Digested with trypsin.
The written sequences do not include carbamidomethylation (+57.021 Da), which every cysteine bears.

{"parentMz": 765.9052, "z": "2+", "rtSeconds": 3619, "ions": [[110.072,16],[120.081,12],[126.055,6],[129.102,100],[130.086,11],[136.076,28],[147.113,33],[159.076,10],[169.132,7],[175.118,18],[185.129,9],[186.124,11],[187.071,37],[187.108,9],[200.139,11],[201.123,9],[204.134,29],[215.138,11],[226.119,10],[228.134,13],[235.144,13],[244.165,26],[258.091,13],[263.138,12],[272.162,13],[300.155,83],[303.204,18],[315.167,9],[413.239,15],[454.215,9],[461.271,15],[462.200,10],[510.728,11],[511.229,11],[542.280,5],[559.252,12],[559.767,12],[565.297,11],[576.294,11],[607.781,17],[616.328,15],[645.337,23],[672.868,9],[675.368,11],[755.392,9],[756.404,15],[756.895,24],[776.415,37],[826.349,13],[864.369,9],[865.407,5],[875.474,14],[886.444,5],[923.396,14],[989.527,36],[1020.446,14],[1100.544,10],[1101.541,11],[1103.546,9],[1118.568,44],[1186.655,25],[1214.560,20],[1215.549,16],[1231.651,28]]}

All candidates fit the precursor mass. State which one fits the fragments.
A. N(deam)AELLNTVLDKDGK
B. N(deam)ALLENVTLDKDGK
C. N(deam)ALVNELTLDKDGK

It is B, N(deam)ALLENVTLDKDGK. Matching the b and y ions to the spectrum gives 8 for A, 15 for B and 10 for C.

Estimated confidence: 0.98
Matched peaks: 129.102 (y1-H2O) | 130.086 (y1-NH3) | 147.113 (y1) | 159.076 (a2) | 185.129 (internal AL) | 186.124 (y2-H2O) | 187.071 (b2) | 187.108 (y2-NH3) | 201.123 (internal VT) | 204.134 (y2) | 215.138 (internal TL) | 272.162 (a3) | 300.155 (b3) | 315.167 (internal NVT) | 413.239 (b4) | 542.280 (b5) | 616.328 (y11²⁺) | 672.868 (y12²⁺) | 675.368 (y6) | 755.392 (b7) | 756.895 (prec-H2O²⁺) | 776.415 (y7) | 875.474 (y8) | 989.527 (y9) | 1100.544 (y10-H2O) | 1101.541 (y10-NH3) | 1118.568 (y10) | 1231.651 (y11)